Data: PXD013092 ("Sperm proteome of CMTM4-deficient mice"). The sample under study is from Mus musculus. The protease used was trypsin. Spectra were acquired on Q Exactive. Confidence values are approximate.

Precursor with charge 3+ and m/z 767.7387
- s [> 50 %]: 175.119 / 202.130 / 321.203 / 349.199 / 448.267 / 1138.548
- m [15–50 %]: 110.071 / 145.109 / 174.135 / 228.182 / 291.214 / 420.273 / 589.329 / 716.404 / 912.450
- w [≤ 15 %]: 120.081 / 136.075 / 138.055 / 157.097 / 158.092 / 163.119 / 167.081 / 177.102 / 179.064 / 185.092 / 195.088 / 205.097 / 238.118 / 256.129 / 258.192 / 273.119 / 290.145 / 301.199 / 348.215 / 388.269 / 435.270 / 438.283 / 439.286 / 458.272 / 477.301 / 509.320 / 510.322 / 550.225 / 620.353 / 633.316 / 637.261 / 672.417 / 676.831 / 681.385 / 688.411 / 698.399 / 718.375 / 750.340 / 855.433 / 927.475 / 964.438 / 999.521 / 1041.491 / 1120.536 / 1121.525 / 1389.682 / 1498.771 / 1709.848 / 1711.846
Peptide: (+144.10)-GFVPSATSK(+144.10)PEGHESLVDR
How sure: 0.99
Also possible: none in contention
Chemical formula: C95[13C]6H161N27[15N]2O32 | Calculated mass: 2300.2004 Da | Precursor mass error: -2.7 ppm | Intensity explained: 73% | Backbone bonds with an ion: 11 of 18 | Source protein: Valine--tRNA ligase (Vars1, Q9Z1Q9) | Measured neutral mass: 2300.194 Da | Residues the ladder does not order: P4-K9, S15-V17
Ions assigned: immonium H at 110.071 | immonium F at 120.081 | intact tag at 145.109 | int. PS-CO at 157.097 | y1-NH3 at 158.092 | int. PS-H2O at 167.081 | a1 at 174.135 | y1 at 175.119 | int. PS at 185.092 | int. GH at 195.088 | b1 at 202.130 | int. PSA-H2O at 238.118 | int. PSA at 256.129 | y2-NH3 at 273.119 | y2 at 290.145 | a2 at 321.203 | b2 at 349.199 | a3 at 420.273 | b3 at 448.267 | int. PEGHE at 550.225 | y5 at 589.329 | int. PEGHES at 637.261 | int. PSATSK(+144.10) at 716.404 | y6 at 718.375 | y7 at 855.433 | y8 at 912.450 | y16 2+ at 927.475 | y9 at 1041.491 | y10-H2O at 1120.536 | y10-NH3 at 1121.525 | y10 at 1138.548